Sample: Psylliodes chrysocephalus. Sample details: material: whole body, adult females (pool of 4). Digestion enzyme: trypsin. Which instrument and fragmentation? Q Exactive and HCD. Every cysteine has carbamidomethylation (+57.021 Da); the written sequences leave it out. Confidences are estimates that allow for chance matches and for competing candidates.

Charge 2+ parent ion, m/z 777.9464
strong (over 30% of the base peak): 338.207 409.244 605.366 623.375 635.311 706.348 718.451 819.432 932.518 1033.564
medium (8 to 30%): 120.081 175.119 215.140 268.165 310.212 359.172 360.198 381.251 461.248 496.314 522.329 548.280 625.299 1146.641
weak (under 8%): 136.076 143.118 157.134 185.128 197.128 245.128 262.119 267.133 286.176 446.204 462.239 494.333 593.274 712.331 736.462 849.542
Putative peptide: [-17.0265]-QLLALTLLASSTGQR
Reliability: 0.99
Modifications: cyclisation to pyroglutamate on the N-terminus
Formula: C68H119N19O22
Precursor mass error: +0.3 ppm
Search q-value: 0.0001
Stretches of unproven order: Q1-L3, G13-Q14
Identified fragments: 409.244 = b4, 706.348 = y7, 338.207 = b3, 605.366 = b6-H2O, 819.432 = y8, 1033.564 = y10, 635.311 = y6, 932.518 = y9, 718.451 = b7-H2O, 623.375 = b6, 548.280 = y5, 522.329 = b5, 381.251 = a4, 360.198 = y3, 461.248 = y4, 268.165 = ALT-H2O internal, 1146.641 = y11, 310.212 = a3, 175.119 = y1, 215.140 = LT internal, 736.462 = b7, 849.542 = b8, 494.333 = a5, 197.128 = a2, 185.128 = LA internal, 157.134 = LA-CO internal, 286.176 = ALT internal